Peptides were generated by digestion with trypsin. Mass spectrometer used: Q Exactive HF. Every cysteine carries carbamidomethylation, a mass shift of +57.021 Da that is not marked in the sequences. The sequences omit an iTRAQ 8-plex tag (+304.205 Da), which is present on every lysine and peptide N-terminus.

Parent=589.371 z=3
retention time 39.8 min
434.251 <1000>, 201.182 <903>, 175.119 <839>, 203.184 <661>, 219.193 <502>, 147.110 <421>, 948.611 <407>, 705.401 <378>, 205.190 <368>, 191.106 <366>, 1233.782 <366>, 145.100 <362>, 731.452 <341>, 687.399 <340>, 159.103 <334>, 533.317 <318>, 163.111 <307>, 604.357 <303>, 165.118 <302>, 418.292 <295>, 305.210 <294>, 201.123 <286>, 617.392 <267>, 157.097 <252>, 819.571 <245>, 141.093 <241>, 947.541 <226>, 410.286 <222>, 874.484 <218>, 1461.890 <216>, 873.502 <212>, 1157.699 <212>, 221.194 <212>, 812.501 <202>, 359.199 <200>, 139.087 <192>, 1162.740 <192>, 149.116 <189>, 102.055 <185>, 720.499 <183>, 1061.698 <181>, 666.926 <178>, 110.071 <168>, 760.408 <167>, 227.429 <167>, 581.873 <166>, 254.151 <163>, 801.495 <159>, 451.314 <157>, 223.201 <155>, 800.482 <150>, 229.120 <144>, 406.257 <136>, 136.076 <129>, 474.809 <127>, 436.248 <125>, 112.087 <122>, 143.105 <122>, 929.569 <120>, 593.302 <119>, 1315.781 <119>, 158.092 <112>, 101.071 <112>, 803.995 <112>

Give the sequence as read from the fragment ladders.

At charge 3+, a precursor m/z of 589.371 gives a neutral mass of 1765.091 Da.

The y series is read from the C-terminus and starts from water plus a proton (19.018):
y1 175.119: +156.101 = R
y3 720.499: +545.380 = a mass that would fit K(+304.21) + L/I
y4 819.571: +99.072 = V
y5 948.611: +129.040 = E
y6 1061.698: +113.087 = L/I
y7 1162.740: +101.042 = T
y8 1233.782: +71.042 = A
The whole peptide (MH+) lies 532.32 above the last y ion, matching a mass that would fit D + L/I, or E + V, or M + P, after taking off the terminal +304.21

b series | from N-terminus | start H+ (1.007):
b1 434.251: +433.244 = E with the terminal +304.21
b2 533.317: +99.066 = V
b3 604.357: +71.040 = A
b4 705.401: +101.044 = T
b6 947.541: +242.140 = a mass that would fit E + L/I

So far the sequence reads EVATLEV[gap 545.380]R, with masses in place of the unread parts. Any L could be I.

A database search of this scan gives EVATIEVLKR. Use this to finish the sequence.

LK(itraq8) accounts for the 545.380 gap (calc. 545.384).
Its calculated mass is 1765.092 Da, and the precursor gives 1765.091.

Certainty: 99%
Fragment annotation:
102.055,E immonium
112.087,R-17 immonium
158.092,y1-17
175.119,y1
305.210,cleaved tag
406.257,a1
410.286,y4^2
434.251,b1
474.809,y5^2
533.317,b2
581.873,y7^2
604.357,b3
617.392,y8^2
666.926,y9^2
687.399,b4-18
705.401,b4
720.499,y3
800.482,b5-18
819.571,y4
947.541,b6
948.611,y5
1061.698,y6
1162.740,y7
1233.782,y8